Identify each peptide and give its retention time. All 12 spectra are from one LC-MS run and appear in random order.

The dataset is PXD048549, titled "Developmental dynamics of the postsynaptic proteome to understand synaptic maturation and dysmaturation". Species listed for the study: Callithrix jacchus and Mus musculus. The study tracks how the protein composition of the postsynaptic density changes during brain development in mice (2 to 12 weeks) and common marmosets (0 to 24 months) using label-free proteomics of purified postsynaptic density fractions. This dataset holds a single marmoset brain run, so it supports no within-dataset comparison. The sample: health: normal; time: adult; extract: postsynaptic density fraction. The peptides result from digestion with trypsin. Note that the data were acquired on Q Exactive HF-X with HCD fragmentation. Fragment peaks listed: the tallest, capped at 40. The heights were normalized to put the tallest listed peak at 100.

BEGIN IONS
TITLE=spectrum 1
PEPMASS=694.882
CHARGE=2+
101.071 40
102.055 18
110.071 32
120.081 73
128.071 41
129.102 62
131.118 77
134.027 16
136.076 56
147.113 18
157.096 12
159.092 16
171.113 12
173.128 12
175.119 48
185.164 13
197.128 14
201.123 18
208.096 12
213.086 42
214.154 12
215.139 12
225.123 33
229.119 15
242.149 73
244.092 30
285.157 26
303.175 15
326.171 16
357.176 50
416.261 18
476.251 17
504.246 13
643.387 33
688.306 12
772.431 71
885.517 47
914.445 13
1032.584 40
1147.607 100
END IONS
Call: LQDFIENLLQR [confident, 99%]
Fragment matches:
101.07: imm Q
102.06: imm E
120.08: imm F
175.12: y1
214.15: a2
225.12: b2-NH3
242.15: b2
244.09: internal-QD
303.18: y2
357.18: b3
416.26: y3
476.25: a4
504.25: b4
643.39: y5
772.43: y6
885.52: y7
1032.58: y8
1147.61: y9
RT: 221.0 min

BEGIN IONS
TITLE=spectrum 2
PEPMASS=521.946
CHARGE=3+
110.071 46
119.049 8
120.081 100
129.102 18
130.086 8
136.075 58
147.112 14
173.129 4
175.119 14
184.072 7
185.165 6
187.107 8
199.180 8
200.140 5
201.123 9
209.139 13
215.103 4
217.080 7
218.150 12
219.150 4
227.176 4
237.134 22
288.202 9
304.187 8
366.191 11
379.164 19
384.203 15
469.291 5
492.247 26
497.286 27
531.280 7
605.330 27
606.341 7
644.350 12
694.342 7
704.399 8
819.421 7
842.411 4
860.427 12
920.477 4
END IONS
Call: HVFLFTDVLLC(cm)AK [confident, 99%]
Fragment matches:
110.07: imm H
120.08: imm F
129.10: y1-H2O
130.09: y1-NH3
147.11: y1
187.11: internal-DV-CO
199.18: internal-LL-CO
200.14: y2-H2O
201.12: y2-NH3
209.14: a2
215.10: internal-DV
217.08: internal-TD
218.15: y2
219.15: y2 iso1
227.18: internal-LL
237.13: b2
366.19: b3-H2O
379.16: y3
384.20: b3
469.29: a4
492.25: y4
497.29: b4
605.33: y5
644.35: b5
704.40: y6
819.42: y7
842.41: b7-H2O
860.43: b7
920.48: y8
RT: 222.2 min

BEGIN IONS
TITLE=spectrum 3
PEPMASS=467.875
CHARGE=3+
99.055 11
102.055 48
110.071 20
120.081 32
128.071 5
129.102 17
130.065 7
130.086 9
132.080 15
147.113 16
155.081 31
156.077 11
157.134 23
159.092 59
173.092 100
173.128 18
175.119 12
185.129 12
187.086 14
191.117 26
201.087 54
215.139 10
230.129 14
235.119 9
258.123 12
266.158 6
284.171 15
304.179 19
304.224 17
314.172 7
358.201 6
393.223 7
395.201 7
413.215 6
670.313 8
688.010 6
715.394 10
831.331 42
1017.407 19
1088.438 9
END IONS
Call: AELAWC(cm)QEEHK [confident, 99%]
Fragment matches:
102.06: imm E
110.07: imm H
129.10: y1-H2O
130.09: y1-NH3
147.11: y1
157.13: internal-LA-CO
159.09: imm W
173.09: a2
185.13: internal-LA
201.09: b2
230.13: internal-AW-CO
258.12: internal-AW
284.17: y2
314.17: b3
395.20: y3-H2O
413.22: y3
670.31: y5
831.33: y6
1017.41: y7
1088.44: y8
RT: 143.9 min

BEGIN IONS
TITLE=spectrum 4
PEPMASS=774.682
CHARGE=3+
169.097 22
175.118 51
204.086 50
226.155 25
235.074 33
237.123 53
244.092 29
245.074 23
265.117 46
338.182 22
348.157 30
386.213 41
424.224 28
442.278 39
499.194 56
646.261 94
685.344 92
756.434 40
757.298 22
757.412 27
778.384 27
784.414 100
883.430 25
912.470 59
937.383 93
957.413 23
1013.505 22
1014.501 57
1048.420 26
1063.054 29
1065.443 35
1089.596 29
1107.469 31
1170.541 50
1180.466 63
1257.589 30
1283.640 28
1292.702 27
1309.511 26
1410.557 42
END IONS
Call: TQRPAMVQTEDQYQFC(cm)YR [confident, 99%]
Fragment matches:
169.10: internal-PA
175.12: y1
244.09: internal-DQ
245.07: internal-ED
338.18: y2
386.21: b3
499.19: y3
646.26: y4
685.34: b6
757.30: y5-NH3
784.41: b7
912.47: b8
937.38: y6
1013.51: b9
1048.42: y7-NH3
1065.44: y7
1180.47: y8
1257.59: b11
1309.51: y9
1410.56: y10
RT: 191.0 min

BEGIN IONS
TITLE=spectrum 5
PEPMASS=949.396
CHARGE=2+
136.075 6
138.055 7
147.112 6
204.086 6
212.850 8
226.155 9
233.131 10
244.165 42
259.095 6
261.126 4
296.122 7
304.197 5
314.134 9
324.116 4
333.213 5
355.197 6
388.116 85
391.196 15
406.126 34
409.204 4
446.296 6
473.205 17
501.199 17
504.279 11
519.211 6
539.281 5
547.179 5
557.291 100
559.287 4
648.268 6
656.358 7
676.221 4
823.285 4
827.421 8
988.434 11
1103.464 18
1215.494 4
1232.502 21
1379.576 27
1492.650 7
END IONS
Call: EEM(ox)IFEDC(cm)GNVPSEPK [confident, 99%]
Fragment matches:
147.11: y1
226.16: y2-H2O
233.13: internal-M(ox)I-CO
244.17: y2
259.10: b2
261.13: internal-M(ox)I
296.12: internal-PSE-H2O
314.13: internal-PSE
355.20: y3-H2O
388.12: b3-H2O
406.13: b3
501.20: b4-H2O
519.21: b4
539.28: y5-H2O
557.29: y5
648.27: b5-H2O
656.36: y6
827.42: y8
988.43: y9
1103.46: y10
1232.50: y11
1379.58: y12
1492.65: y13
RT: 190.8 min

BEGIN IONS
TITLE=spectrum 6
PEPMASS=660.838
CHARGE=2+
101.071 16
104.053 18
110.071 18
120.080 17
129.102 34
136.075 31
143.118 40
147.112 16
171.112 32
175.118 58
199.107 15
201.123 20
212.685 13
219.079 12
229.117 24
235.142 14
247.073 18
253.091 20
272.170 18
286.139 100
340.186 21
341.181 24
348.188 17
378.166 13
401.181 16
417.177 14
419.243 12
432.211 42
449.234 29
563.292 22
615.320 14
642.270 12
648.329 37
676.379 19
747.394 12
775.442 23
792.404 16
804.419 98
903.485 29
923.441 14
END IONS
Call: IDSTEVIYQPR [fairly confident, 90%]
Fragment matches:
101.07: imm Q
136.08: imm Y
175.12: y1
201.12: a2
229.12: b2
272.17: y2
563.29: y4
676.38: y5
775.44: y6
RT: 165.3 min

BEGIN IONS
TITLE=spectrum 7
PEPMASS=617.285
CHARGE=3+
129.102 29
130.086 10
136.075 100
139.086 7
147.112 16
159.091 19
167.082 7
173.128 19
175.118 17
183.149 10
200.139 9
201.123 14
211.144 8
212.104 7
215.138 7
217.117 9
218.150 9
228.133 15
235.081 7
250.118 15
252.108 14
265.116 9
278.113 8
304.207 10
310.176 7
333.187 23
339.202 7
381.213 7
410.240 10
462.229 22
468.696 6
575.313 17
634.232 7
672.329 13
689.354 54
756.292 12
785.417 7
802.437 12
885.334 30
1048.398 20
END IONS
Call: NHPDYEEYINLEGTR [confident, 99%]
Fragment matches:
136.08: imm Y
175.12: y1
200.14: internal-IN-CO
228.13: internal-IN
235.08: b2-NH3
252.11: b2
333.19: y3
462.23: y4
575.31: y5
634.23: internal-PDYEE
672.33: y6-NH3
689.35: y6
756.29: b6
785.42: y7-NH3
802.44: y7
885.33: b7
1048.40: b8
RT: 195.8 min

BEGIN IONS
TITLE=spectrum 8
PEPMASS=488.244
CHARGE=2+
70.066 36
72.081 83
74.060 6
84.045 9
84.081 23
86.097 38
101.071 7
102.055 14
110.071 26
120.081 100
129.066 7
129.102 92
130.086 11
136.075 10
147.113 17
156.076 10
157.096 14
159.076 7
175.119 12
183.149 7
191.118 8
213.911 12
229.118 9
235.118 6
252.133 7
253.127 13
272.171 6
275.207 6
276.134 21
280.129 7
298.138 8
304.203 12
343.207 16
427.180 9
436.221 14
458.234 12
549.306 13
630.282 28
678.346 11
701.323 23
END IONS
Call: (pyro)-QSVELC(cm)KK [confident, 99%]
Fragment matches:
72.08: imm V
84.05: a1
84.08: imm K-NH3
86.10: imm L/I
101.07: imm Q
102.06: imm E
129.10: y1-H2O
130.09: y1-NH3
147.11: y1
275.21: y2
280.13: b3-H2O
298.14: b3
427.18: b4
436.22: y3
549.31: y4
678.35: y5
RT: 81.2 min

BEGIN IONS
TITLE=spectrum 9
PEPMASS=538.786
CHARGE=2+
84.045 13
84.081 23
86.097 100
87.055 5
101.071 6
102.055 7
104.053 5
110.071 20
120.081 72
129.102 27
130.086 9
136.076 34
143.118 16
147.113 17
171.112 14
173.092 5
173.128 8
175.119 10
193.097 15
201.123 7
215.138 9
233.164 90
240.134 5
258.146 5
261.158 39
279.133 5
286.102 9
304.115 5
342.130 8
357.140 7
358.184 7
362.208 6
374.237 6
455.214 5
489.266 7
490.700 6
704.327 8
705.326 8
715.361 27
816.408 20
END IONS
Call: FITPEDLNK [confident, 99%]
Fragment matches:
84.05: imm E-H2O
84.08: imm K-NH3
86.10: imm L/I
87.06: imm N
102.06: imm E
120.08: imm F
129.10: y1-H2O
130.09: y1-NH3
147.11: y1
215.14: internal-IT
233.16: a2
261.16: b2
342.13: internal-PED
358.18: y6++
362.21: b3
374.24: y3
455.21: internal-PEDL
489.27: y4
715.36: y6
816.41: b7
RT: 172.5 min

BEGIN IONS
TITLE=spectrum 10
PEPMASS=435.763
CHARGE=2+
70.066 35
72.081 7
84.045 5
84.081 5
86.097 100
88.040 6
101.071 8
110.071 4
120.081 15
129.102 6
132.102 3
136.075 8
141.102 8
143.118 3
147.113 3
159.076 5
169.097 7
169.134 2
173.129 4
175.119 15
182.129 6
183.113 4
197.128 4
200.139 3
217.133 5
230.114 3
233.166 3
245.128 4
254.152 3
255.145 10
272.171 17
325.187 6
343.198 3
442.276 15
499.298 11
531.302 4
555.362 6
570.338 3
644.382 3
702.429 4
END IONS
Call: APFLGLPR [confident, 98%]
Fragment matches:
70.07: imm P
86.10: imm L/I
120.08: imm F
141.10: a2
169.10: b2
175.12: y1
217.13: internal-PF-CO
245.13: internal-PF
255.15: y2-NH3
272.17: y2
442.28: y4
555.36: y5
702.43: y6
RT: 188.6 min

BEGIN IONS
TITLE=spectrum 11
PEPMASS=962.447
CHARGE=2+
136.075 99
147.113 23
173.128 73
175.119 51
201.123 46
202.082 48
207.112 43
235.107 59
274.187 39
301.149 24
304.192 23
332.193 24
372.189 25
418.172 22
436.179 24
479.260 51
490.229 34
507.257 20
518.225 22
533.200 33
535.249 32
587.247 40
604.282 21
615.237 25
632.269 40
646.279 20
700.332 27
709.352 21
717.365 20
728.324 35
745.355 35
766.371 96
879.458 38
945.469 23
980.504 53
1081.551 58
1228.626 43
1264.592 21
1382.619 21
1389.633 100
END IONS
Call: YASNVC(cm)FTTLGTEFGQK [confident, 99%]
Fragment matches:
136.08: imm Y
147.11: y1
202.08: internal-SN
207.11: a2
235.11: b2
301.15: internal-SNV
332.19: y3
372.19: internal-ASNV
418.17: b4-H2O
436.18: b4
479.26: y4
507.26: a5
518.23: b5-NH3
535.25: b5
709.35: y6
766.37: y7
879.46: y8
980.50: y9
1081.55: y10
1228.63: y11
1389.63: y12
RT: 209.9 min

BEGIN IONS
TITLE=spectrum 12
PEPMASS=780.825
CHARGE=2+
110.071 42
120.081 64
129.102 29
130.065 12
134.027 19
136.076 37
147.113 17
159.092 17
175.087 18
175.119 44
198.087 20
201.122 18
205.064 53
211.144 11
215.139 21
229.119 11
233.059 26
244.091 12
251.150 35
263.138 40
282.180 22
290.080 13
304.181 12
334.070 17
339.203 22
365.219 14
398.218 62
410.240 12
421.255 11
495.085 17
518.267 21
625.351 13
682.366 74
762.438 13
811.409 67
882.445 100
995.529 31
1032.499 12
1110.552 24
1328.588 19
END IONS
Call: AC(cm)GC(cm)DLAEGGFFVR [confident, 99%]
Fragment matches:
120.08: imm F
175.12: y1
201.12: internal-DL-CO
205.06: a2
229.12: internal-DL
233.06: b2
244.09: internal-EGG
290.08: b3
334.07: internal-GC(cm)D
421.26: y3
495.09: internal-C(cm)GC(cm)D
682.37: y6
811.41: y7
882.45: y8
995.53: y9
1110.55: y10
1328.59: y12
RT: 208.3 min